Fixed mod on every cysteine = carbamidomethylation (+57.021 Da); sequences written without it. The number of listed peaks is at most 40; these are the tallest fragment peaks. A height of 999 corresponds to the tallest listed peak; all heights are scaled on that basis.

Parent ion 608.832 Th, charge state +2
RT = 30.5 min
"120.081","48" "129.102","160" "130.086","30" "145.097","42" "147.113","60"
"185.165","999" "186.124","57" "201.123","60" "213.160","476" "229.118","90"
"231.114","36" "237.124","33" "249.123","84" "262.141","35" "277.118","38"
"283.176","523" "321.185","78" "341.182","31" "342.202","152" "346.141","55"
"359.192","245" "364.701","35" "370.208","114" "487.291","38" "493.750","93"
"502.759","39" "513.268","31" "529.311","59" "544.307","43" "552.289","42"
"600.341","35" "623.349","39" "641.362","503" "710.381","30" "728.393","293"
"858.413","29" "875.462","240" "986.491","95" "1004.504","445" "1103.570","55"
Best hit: LVEFSPGKPDK
Match confidence: 0.99
PTMs: none; Formula: C56H89N13O17; Calculated monoisotopic mass: 1215.6499 Da; Backbone bonds with an ion: 10 of 10; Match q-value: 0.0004; Protein: UPF0294 protein YafD (yafD, P0A8U4); Taxon: Escherichia coli; Observed mass: 1215.649 Da; Residues whose order the peaks leave open: none
Identified fragments: a2 185.165, PGK internal 283.176, y6 641.362, b2 213.160, y9 1004.504, y7 728.393, y3 359.192, y8 875.462, y1-H2O 129.102, b3 342.202, SPGK internal 370.208, y9-H2O 986.491, y9-H2O++ 493.750, VE internal 229.118, EF-CO internal 249.123, y6++ 321.185, VE-CO internal 201.123, y1 147.113, GK internal 186.124, y10 1103.570, imm. F 120.081, y5 544.307, y10++ 552.289, y6-H2O 623.349, y9++ 502.759, EF internal 277.118, y4 487.291, y2 262.141, y7++ 364.701, y3-H2O 341.182, y1-NH3 130.086, y7-H2O 710.381

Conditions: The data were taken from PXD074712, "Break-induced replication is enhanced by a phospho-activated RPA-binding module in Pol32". The study's record names Escherichia coli and Saccharomyces cerevisiae. Conditions of this sample: material: recombinant Trx-Pol32 RBM (aa 248-264) fusion protein expressed in E. coli; treatment: in vitro kinase reaction with TAP-tagged Cdc5. Protease: trypsin. Acquired on Orbitrap Exploris 480 with HCD.